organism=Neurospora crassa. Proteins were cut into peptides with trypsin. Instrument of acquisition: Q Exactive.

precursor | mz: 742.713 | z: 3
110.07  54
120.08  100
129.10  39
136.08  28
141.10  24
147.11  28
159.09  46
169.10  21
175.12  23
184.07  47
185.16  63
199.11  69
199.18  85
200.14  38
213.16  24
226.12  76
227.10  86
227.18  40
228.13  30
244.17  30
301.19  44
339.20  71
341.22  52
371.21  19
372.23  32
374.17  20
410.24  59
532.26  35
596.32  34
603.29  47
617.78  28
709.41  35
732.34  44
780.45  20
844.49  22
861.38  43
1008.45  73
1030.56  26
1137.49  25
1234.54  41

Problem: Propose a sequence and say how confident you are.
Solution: {"VLPQLAWLAPEFEEAC(cam)AGPK": "98%"}

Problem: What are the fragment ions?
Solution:
120.08	immonium F
129.10	y1-H2O+
141.10	internal AP-CO
147.11	y1+
159.09	immonium W
169.10	internal AP
185.16	a2+
199.11	internal PE-CO
213.16	b2+
226.12	internal PQ
227.10	internal PE
244.17	y2+
301.19	y3+
339.20	internal LPQ
371.21	internal LAW
372.23	y4+
374.17	internal PEF
410.24	internal PQLA
532.26	y5+
596.32	internal PQLAW
603.29	y6+
617.78	y11++
709.41	internal PQLAWL
732.34	y7+
861.38	y8+
1008.45	y9+
1137.49	y10+
1234.54	y11+

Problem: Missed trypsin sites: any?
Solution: No, none.

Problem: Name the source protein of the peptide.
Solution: NAD dependent epimerase/dehydratase (NCU07468, Q7SD38), residues 39 to 58.

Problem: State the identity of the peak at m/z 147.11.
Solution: The ion at m/z 147.11 is y1+, corresponding to the last residue (K), charge 1+.

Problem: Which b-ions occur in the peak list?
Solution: b2.